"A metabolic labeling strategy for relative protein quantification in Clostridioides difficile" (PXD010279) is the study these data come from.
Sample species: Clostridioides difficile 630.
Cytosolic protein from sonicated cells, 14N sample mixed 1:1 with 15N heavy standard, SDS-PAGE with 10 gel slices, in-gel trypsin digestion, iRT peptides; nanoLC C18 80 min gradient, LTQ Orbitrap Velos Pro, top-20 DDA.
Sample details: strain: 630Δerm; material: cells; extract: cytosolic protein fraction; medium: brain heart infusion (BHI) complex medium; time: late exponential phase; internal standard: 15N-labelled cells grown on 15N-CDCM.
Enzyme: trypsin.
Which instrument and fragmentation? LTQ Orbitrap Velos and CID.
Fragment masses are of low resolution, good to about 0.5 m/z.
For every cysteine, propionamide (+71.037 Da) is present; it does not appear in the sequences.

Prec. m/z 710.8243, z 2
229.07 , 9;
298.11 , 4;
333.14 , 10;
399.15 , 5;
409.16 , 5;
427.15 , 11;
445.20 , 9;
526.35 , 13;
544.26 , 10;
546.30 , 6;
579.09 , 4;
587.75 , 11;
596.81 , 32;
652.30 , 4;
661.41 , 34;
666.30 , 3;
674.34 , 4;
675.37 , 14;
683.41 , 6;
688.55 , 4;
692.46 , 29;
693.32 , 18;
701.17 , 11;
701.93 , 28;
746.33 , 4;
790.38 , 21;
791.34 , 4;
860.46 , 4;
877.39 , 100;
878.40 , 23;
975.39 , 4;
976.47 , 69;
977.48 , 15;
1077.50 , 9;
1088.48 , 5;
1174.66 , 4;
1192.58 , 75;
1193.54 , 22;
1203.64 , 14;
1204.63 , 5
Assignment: VEN[Deamidated]TVSDENVDAK 0.99
Elemental formula: C57H93N15O27; Calculated mass: 1419.6365 Da; Intensity explained: 85%; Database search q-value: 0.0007; Species: Clostridioides difficile; Residues whose order the peaks leave open: N9-V10, A12-K13
Labelled peaks:
- y(3), 333.14
- y(5), 546.30
- y(6), 675.37
- y(7), 790.38
- y(8), 877.39
- y(9), 976.47
- y(10), 1077.50
- y(11), 1192.58
- y(11)++, 596.81
- y(12)++, 661.41
- b(2), 229.07
- b(4), 445.20
- b(5), 544.26
- b(7), 746.33
- b(10), 1088.48
- b(11), 1203.64
- y(8)-NH3, 860.46
- y(11)-H2O, 1174.66
- y(11)-H2O++, 587.75
- y(12)-H2O++, 652.30
- b(4)-H2O, 427.15
- b(5)-H2O, 526.35
- precursor-H2O++, 701.93
- y(7) iso1, 791.34
- y(8) iso1, 878.40
- y(9) iso1, 977.48
- y(11) iso1, 1193.54
- b(11) iso1, 1204.63